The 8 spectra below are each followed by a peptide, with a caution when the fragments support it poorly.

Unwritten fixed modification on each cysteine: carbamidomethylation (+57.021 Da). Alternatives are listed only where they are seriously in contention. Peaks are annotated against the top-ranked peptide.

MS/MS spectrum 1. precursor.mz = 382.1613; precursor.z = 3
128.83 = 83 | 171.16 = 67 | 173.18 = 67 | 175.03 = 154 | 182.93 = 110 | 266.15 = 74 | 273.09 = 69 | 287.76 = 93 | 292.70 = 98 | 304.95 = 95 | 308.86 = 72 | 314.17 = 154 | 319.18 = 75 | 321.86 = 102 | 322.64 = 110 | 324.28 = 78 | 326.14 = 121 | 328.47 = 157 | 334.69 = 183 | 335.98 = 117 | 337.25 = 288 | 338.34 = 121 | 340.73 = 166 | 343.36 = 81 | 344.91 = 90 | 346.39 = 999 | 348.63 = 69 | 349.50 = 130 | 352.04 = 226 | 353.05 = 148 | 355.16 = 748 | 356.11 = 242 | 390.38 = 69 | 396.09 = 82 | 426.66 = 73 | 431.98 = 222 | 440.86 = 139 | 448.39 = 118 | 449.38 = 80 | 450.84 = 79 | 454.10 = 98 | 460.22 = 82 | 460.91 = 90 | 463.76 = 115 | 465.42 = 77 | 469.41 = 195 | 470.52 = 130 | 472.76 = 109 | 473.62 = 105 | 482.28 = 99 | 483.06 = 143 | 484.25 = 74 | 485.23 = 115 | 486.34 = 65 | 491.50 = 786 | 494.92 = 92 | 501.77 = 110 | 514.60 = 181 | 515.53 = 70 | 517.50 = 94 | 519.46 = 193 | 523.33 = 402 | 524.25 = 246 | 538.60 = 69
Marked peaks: no assignments
Match: no peptide assigned
Observed mass: 1143.462 Da

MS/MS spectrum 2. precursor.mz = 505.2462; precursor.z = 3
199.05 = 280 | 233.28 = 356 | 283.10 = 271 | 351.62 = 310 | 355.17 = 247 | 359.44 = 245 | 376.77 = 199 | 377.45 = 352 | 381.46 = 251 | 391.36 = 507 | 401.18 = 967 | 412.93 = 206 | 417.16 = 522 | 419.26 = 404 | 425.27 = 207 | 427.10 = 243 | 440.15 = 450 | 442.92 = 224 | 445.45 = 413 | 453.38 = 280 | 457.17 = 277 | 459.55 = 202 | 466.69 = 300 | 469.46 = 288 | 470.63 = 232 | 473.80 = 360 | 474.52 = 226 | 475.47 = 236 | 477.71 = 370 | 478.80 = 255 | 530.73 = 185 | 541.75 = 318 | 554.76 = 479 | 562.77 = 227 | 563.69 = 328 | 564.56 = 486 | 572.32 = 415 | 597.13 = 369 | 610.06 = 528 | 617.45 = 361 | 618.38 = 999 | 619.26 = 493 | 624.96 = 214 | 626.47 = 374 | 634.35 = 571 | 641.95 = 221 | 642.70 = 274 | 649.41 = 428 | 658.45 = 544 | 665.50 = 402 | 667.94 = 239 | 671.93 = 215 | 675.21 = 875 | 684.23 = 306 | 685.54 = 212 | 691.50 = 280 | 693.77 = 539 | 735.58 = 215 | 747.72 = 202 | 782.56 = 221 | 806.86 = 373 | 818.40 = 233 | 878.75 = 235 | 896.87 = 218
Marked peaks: 457.17 y3-NH3; 477.71 b7^2; 597.13 y9^2; 675.21 b5
Match: (+42.01)-YDKLLT(+79.97)PSDK(+42.01)K(+42.01), 55%; else YDK(+42.01)LLT(+79.97)PSDK(+42.01)K(+42.01), 30%
Observed mass: 1512.717 Da

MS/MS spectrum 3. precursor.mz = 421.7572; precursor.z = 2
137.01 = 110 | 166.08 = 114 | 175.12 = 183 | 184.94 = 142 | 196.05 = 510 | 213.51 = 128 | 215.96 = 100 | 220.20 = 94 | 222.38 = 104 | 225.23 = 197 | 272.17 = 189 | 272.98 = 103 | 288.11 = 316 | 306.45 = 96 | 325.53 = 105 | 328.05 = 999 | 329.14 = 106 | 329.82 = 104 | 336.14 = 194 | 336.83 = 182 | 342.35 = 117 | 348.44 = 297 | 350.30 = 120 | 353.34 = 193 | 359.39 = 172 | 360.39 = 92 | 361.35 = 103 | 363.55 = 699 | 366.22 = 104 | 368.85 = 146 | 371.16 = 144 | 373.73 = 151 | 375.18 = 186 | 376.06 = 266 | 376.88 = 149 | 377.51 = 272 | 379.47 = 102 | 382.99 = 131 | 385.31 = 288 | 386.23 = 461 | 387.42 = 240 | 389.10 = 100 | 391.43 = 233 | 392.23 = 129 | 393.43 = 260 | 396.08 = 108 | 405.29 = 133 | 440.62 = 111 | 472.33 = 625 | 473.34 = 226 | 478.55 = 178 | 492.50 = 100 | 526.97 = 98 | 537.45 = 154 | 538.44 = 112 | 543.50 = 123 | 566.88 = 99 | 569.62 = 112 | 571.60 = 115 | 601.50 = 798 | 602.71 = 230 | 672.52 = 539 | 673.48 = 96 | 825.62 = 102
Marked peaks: 175.12 y1; 225.23 b2-NH3; 288.11 y2; 336.83 y6^2; 371.16 b3; 472.33 y4; 473.34 y4 M+1; 601.50 y5; 672.52 y6; 673.48 y6 M+1
Match: K(+42.01)AEAILR, 80%; else (+42.01)-KAEAILR, 15%
Observed mass: 841.500 Da

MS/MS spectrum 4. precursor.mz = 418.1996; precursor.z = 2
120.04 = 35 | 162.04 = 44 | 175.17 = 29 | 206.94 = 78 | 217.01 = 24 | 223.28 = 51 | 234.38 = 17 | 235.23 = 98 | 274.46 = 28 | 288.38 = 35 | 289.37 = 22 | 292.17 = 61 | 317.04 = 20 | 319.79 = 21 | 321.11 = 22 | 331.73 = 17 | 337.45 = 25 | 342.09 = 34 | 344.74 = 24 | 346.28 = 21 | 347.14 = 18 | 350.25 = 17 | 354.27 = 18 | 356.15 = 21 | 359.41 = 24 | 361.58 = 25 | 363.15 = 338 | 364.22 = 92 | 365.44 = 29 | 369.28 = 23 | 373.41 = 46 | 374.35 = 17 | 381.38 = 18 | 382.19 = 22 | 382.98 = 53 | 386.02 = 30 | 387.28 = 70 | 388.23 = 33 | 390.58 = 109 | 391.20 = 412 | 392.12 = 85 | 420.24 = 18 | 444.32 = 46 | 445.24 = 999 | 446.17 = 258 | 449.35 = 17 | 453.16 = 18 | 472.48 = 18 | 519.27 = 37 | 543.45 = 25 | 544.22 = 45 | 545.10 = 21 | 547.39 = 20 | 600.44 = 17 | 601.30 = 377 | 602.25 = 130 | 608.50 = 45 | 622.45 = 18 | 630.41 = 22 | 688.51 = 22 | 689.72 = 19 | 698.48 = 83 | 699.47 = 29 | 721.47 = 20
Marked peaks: 120.04 a1; 217.01 b2-H2O; 235.23 b2; 292.17 b3; 363.15 a4; 391.20 b4; 392.12 b4 M+1; 445.24 y4; 446.17 y4 M+1; 544.22 y5; 545.10 y5 M+1; 601.30 y6; 602.25 y6 M+1
Match: M(+15.99)SGVPTVE, 90%
Mods: oxidation on M1 | Observed mass: 834.385 Da

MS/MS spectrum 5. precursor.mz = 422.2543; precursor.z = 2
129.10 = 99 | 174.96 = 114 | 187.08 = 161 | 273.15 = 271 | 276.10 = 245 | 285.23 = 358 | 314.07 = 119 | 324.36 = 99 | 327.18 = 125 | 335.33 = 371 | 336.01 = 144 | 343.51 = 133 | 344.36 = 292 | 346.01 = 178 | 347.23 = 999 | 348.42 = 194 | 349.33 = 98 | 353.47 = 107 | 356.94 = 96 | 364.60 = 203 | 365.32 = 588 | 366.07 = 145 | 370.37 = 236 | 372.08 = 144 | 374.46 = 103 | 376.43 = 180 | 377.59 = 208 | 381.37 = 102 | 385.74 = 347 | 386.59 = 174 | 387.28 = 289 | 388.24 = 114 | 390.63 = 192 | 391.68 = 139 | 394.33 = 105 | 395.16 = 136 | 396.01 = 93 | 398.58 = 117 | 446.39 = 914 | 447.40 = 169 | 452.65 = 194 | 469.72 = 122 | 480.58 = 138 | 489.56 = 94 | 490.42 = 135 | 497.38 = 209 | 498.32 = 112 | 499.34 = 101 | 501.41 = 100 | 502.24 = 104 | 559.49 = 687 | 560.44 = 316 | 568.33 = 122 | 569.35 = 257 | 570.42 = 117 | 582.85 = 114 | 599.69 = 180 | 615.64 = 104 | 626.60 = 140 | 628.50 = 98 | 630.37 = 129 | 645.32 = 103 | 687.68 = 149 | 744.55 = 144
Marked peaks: 335.33 b6^2; 370.37 a3; 381.37 b3-NH3; 446.39 y4; 447.40 y4 M+1; 560.44 y5; 568.33 b5
Match: (+42.01)-LKNAVTR, 60%; else LK(+42.01)NAVTR, 35%
Observed mass: 842.494 Da

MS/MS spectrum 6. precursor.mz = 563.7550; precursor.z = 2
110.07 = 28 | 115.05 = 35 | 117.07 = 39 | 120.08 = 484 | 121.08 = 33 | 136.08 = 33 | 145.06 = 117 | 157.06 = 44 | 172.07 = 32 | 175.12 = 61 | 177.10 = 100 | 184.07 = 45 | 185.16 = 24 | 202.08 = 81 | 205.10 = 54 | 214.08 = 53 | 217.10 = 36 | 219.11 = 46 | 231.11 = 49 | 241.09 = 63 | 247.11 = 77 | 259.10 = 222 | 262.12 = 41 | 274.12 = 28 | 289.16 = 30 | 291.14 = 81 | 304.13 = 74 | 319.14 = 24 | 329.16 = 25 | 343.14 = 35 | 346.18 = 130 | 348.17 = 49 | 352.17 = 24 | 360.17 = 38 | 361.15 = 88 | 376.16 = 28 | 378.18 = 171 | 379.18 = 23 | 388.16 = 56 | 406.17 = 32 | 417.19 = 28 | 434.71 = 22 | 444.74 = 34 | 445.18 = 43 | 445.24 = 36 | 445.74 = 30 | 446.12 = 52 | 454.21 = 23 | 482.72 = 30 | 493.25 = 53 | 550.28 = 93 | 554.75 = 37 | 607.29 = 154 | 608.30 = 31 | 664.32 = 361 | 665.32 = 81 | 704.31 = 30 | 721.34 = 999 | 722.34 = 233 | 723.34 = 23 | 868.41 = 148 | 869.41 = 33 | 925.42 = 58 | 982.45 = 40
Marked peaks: 175.12 y1; 343.14 y3-H2O; 361.15 y3; 376.16 a3; 434.71 y7^2; 607.29 y5; 608.30 y5 M+1; 704.31 y6-NH3; 721.34 y6; 722.34 y6 M+1; 868.41 y7; 869.41 y7 M+1
Match: QKM(+15.99)NDMGER with an M+2 precursor, 90%; else Q(+0.98)KM(+15.99)NDMGER with an M+1 precursor, 10%
Mods: oxidation on M3 | Observed mass: 1125.495 Da (M+2 peak)

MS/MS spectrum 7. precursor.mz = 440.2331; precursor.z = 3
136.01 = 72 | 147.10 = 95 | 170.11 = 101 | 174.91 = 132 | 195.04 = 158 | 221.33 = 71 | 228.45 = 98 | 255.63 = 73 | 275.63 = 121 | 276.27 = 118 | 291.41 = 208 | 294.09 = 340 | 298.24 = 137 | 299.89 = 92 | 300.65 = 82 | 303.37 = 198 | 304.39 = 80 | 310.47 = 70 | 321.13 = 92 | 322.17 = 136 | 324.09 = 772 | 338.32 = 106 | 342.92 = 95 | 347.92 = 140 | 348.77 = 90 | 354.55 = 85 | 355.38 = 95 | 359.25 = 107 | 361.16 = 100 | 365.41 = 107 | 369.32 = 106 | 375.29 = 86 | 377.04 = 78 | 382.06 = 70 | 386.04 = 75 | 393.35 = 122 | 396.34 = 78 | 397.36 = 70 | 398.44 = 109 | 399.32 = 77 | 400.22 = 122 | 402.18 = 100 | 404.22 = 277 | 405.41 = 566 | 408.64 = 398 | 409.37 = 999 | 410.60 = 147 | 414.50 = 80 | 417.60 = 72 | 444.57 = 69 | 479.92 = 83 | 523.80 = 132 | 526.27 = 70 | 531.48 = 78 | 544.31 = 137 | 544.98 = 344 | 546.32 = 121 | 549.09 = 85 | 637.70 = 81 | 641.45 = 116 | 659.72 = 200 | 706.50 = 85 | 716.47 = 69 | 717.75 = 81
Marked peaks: 398.44 b3; 405.41 y3; 408.64 b7^2
Match: (+42.01)-QVKM(+15.99)GGRPTER with an M+2 precursor, 70%; else QVK(+42.01)M(+15.99)GGRPTER with an M+2 precursor, 20%; else Q(+0.98)VK(+42.01)M(+15.99)GGRPTER with an M+1 precursor, 5%
Observed mass: 1317.677 Da (M+2 peak)

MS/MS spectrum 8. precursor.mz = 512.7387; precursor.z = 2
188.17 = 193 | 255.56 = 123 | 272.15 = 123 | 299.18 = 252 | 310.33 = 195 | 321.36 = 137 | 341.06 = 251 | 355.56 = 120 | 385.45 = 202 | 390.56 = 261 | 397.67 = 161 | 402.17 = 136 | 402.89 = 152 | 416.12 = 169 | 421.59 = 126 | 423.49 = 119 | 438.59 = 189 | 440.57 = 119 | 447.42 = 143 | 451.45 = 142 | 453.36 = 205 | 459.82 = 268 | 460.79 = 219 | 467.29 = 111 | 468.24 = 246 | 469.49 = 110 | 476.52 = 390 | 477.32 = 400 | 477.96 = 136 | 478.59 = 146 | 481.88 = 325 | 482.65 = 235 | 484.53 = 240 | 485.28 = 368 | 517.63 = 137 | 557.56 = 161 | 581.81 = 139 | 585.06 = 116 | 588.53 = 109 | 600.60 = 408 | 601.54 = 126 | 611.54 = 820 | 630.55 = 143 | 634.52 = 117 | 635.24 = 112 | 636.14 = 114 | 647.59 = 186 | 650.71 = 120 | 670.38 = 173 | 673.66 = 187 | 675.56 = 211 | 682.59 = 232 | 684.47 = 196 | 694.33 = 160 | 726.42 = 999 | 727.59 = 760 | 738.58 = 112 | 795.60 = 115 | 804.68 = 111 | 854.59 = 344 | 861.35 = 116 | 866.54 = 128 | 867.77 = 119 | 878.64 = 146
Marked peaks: 299.18 b2; 310.33 y2; 467.29 b3-H2O; 468.24 b3-NH3; 485.28 b3; 600.60 b4; 601.54 b4 M+1; 726.42 y5; 854.59 y6; 878.64 b6
Match: K(+42.01)QWDDYK, 99%
Mods: acetylation on K1 | Observed mass: 1023.463 Da

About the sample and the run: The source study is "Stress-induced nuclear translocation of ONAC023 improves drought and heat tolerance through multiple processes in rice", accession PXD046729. organism=Oryza sativa. Instrument of acquisition: LTQ Orbitrap Velos. The fragment scans are low resolution (about ±0.5 m/z).